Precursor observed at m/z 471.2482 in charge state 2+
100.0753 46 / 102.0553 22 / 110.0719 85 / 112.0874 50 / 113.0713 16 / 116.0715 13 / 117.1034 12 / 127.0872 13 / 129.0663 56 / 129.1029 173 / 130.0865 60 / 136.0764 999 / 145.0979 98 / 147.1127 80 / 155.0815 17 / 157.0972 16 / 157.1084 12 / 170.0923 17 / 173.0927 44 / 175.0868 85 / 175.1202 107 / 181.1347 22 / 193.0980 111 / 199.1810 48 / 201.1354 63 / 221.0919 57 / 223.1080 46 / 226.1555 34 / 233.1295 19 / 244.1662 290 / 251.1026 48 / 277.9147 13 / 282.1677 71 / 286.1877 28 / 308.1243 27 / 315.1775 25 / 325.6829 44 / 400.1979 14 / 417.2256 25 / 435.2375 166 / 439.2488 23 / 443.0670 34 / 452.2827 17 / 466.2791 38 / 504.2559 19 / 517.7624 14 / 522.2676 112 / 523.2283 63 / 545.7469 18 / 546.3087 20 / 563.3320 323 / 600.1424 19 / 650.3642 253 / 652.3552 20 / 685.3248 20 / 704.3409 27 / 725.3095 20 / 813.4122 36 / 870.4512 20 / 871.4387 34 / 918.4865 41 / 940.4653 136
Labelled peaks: 112.09 [R-NH3 immonium], 129.07 [b2], 129.10 [y1-H2O], 130.09 [y1-NH3], 136.08 [Y immonium], 147.11 [y1], 193.10 [internal GY-CO], 221.09 [internal GY], 223.11 [internal YS-CO], 251.10 [internal YS], 282.17 [y4++], 286.19 [y2-NH3], 308.12 [internal GYS], 325.68 [y5++], 417.23 [internal PYR], 466.28 [y3], 504.26 [internal SPYR], 546.31 [y4-NH3], 563.33 [y4], 650.36 [y5], 870.45 [y7]
Top hit: AGYSPYRK, probability 99%
Modifications: none
Formula: C43H64N12O12
Calculated mass: 940.4767 Da
Precursor mass error: +5.5 ppm
Share of listed intensity explained: 57%
Backbone bonds with an ion: 6 of 7
From protein: Ig-like domain-containing protein (HMPREF9195_00510, A0AA87TFS6)
Position in protein: 580-587
Measured neutral mass: 940.482 Da
Stretches of unproven order: Y6-R7

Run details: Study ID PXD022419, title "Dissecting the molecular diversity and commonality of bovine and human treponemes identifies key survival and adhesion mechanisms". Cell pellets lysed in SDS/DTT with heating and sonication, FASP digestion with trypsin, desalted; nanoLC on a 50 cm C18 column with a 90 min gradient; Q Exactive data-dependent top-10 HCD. Conditions of this sample: organism: Treponema sp. T19; material: cell pellet. The protein sample was treated with trypsin for digestion. Mass spectrometer used: Q Exactive.